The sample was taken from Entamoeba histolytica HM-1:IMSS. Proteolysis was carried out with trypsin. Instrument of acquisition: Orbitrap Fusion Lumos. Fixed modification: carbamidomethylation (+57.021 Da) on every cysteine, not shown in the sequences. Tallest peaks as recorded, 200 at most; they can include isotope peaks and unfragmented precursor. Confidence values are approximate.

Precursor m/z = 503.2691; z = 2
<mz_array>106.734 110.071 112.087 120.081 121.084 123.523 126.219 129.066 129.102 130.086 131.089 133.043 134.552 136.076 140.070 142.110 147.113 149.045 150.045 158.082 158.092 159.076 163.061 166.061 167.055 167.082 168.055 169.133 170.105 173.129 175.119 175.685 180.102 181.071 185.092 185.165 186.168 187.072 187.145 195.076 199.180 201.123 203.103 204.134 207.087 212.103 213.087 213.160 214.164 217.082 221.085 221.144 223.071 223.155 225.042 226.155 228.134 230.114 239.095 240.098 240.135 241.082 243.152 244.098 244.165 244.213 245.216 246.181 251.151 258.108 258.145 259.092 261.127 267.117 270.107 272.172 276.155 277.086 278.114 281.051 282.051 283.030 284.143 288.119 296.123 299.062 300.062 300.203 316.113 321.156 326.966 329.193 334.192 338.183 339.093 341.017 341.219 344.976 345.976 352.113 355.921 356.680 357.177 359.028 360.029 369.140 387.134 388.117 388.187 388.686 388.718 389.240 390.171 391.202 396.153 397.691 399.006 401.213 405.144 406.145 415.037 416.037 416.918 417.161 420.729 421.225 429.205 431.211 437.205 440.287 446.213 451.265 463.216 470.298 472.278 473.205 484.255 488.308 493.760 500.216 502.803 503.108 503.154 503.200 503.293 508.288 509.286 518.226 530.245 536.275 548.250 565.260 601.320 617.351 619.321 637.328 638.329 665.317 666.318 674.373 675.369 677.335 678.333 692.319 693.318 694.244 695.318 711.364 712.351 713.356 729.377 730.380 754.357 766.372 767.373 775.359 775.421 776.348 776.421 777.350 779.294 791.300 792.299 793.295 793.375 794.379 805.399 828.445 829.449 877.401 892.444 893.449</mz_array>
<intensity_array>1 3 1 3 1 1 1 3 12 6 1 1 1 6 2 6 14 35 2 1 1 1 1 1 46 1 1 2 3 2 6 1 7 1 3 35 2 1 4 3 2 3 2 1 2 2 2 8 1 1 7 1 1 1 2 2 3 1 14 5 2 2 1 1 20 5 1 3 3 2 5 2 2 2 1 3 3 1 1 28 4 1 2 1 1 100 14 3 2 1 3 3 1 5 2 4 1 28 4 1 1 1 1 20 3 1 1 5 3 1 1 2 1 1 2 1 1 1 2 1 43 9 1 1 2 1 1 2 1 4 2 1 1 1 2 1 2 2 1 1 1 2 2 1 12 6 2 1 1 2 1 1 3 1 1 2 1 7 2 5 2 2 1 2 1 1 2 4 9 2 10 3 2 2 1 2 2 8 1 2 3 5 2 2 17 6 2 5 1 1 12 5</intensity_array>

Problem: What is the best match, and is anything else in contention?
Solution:
- IVQEM[Oxidation]IEK, secure

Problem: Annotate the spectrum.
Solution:
y1 147.11
y2 276.16
y3 389.24
y4 536.28
y5 665.32
y6 793.38
y7 892.44
b2 213.16
b3 341.22
y1-H2O 129.10
y1-NH3 130.09
y2-H2O 258.15
y4-CH4SO 472.28
y5-CH4SO 601.32
y6-CH4SO 729.38
y6-H2O 775.36
y6-NH3 776.35
y6-H2O²⁺ 388.19
y7-CH4SO 828.45
a2 185.17
y1-NH3 isotope 131.09
a2 isotope 186.17
b2 isotope 214.16
y6-H2O²⁺ isotope 388.69
y5 isotope 666.32
y6-CH4SO isotope 730.38
y6-NH3 isotope 777.35
y6 isotope 794.38
y7-CH4SO isotope 829.45
y7 isotope 893.45
Probable co-eluting peptide: ETTGEEIVK [z=2] - y2 246.18, y4 488.31, y5 617.35, y6 674.37, y7 775.42